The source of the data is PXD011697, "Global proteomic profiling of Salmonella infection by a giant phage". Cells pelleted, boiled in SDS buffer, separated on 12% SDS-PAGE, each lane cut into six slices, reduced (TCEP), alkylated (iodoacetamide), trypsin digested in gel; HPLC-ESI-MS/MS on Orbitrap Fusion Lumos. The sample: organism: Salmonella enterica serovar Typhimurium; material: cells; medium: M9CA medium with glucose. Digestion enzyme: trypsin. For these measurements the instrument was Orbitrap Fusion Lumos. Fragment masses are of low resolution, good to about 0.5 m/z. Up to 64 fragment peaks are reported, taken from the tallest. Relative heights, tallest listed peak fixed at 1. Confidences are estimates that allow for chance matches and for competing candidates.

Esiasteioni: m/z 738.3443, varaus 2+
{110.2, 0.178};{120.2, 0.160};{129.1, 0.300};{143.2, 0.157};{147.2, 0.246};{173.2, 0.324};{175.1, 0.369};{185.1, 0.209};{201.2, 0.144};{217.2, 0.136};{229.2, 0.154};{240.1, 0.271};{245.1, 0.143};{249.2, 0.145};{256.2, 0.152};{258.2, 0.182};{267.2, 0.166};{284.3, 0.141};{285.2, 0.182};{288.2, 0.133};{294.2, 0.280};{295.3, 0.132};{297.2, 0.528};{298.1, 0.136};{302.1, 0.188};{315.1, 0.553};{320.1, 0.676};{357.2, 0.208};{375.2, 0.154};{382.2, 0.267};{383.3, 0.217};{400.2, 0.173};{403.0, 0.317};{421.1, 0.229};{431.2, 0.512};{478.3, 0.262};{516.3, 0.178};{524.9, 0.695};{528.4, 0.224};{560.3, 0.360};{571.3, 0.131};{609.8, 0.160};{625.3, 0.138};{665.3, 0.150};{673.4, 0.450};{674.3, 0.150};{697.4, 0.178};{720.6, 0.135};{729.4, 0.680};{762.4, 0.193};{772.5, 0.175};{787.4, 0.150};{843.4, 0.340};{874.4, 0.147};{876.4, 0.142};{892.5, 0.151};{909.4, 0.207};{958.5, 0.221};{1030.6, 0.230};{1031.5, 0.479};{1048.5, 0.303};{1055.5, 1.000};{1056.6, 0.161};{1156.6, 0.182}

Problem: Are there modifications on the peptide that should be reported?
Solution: Yes, this peptide has oxidation on M3.

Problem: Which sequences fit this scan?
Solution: DGM[Oxidation]TPDAVIEHFK (confidence 99%)

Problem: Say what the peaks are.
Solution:
147.2 → y1 +K
294.2 → y2 +F
431.2 → y3 +H
560.3 → y4 +E
673.4 → y5 +I
772.5 → y6 +V
843.4 → y7 +A
958.5 → y8 +D
1055.5 → y9 +P
528.4 → y9^2
1156.6 → y10 +T
173.2 → b2 +DG
320.1 → b3 +M[Oxidation]
421.1 → b4 +T
129.1 → y1-H2O
302.1 → b3-H2O
729.4 → precursor-H2O^2
110.2 → immonium H
120.2 → immonium F
674.3 → y5+i
1056.6 → y9+i